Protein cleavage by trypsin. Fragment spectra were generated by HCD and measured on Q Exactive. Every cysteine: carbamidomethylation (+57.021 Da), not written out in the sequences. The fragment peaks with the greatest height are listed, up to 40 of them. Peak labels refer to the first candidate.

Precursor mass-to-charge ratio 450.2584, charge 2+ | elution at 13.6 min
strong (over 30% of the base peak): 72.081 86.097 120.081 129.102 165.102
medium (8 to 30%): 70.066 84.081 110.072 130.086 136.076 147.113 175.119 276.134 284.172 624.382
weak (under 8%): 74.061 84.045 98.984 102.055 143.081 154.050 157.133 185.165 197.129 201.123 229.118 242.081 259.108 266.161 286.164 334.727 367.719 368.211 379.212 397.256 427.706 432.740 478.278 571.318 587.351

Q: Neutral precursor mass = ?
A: Neutral mass = 2 × (m/z − 1.00728) = 898.502 Da.

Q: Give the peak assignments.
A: 147.11: y1, 284.17: y2, 397.26: y3, 624.38: y5, 276.13: b2, 129.10: y1-H2O, 130.09: y1-NH3, 266.16: y2-H2O, 368.21: y6-NH3++, 259.11: b2-NH3, 478.28: int VQLH, 72.08: V immonium, 84.05: Q-NH3 immonium, 84.08: K-NH3 immonium, 86.10: L/I immonium, 110.07: H immonium, 120.08: F immonium

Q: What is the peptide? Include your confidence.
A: FQVQLHK (95%)